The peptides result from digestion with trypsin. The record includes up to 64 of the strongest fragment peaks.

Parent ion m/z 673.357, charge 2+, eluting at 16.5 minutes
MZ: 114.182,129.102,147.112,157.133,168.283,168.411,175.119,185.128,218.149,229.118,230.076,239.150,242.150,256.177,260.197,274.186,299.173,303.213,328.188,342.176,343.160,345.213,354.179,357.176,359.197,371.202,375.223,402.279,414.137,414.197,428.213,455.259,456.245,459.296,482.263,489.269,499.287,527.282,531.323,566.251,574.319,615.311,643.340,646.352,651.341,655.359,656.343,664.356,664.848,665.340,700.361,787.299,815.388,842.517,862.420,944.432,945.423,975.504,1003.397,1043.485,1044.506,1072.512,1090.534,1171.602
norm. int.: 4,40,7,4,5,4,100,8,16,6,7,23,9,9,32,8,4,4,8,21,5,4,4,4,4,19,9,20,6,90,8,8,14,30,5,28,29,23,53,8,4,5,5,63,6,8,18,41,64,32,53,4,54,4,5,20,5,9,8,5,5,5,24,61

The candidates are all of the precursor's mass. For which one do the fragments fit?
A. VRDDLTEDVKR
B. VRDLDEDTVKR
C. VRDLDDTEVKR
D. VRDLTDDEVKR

Result: D, VRDLTDDEVKR.

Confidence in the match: 99%
What each peak is: y1 at 175.119; int(DL) at 229.118; b2-NH3 at 239.150; b2 at 256.177; y2 at 303.213; b6-NH3++ at 342.176; b3-NH3 at 354.179; b3 at 371.202; y3 at 402.279; y4 at 531.323; y10-NH3++ at 615.311; y5 at 646.352; precursor-H2O++ at 664.356; precursor-NH3++ at 664.848; b6 at 700.361; b7 at 815.388; y7 at 862.420; b8 at 944.432; y8 at 975.504; b9 at 1043.485; y9-H2O at 1072.512; y9 at 1090.534; b10 at 1171.602